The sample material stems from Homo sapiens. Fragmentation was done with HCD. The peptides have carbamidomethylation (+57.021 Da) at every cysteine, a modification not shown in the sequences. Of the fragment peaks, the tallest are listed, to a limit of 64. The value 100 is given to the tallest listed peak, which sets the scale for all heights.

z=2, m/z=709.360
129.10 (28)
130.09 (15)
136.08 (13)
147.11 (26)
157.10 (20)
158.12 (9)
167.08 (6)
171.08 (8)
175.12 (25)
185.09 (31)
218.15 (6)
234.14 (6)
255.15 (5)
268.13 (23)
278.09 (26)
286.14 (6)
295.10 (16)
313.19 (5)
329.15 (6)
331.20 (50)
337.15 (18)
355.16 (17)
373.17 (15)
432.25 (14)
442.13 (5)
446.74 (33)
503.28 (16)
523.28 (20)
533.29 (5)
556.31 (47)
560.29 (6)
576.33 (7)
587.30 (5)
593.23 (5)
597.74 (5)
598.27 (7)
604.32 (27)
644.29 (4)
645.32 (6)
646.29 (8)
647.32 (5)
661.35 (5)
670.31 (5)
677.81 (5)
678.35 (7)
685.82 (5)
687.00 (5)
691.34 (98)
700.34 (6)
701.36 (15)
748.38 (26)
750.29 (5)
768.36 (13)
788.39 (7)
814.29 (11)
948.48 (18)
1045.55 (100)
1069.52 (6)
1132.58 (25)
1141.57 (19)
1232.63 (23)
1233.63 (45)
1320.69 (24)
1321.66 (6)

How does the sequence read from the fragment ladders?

Precursor m/z 709.360, charge 2+, neutral mass 1416.705 Da.

Stepping through the y ions from the C-terminus, beginning from water plus a proton (19.018):
y1 147.11: +128.09 = K
y2 234.14: +87.03 = S
y3 331.20: +97.06 = P
y4 432.25: +101.05 = T
y5 533.29: +101.04 = T
y6 661.35: +128.06 = Q
y7 748.38: +87.03 = S
y9 948.48: +200.10 = a gap consistent with L/I + S, or T + V
y11 1132.58: +184.10 = a gap consistent with P + S
y12 1233.63: +101.05 = T
Final y -> MH+: 184.08 = a gap consistent with P + S

The b series goes from the N-terminus, and its starting value is a proton (1.007):
b2 185.09: +184.08 = a gap consistent with P + S
b3 286.14: +101.05 = T
b4 373.17: +87.03 = S

From b 373.17, y 948.48 and the neutral mass: 97.07 = P

So far the sequence reads <gap 184.08>TSP<gap 200.10>SQTTPSK, with masses in place of the unread parts.

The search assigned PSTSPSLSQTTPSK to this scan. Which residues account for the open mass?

184.08: PS, 184.085 by calculation
200.10: SL, 200.116 by calculation
The whole peptide comes to 1416.710 Da, against 1416.705 measured.

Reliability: high
What each peak is:
- y10, 1045.55
- y3, 331.20
- y12, 1233.63
- b2, 185.09
- y1-H2O, 129.10
- y7, 748.38
- y1, 147.11
- y11, 1132.58
- b3-H2O, 268.13
- y10++, 523.28
- a2, 157.10
- y9, 948.48
- b4-H2O, 355.16
- b4, 373.17
- y1-NH3, 130.09
- y4, 432.25
- b3, 286.14
- b2-H2O, 167.08
- y2, 234.14
- b11-H2O, 1069.52
- y6, 661.35
- y5, 533.29
- y3-H2O, 313.19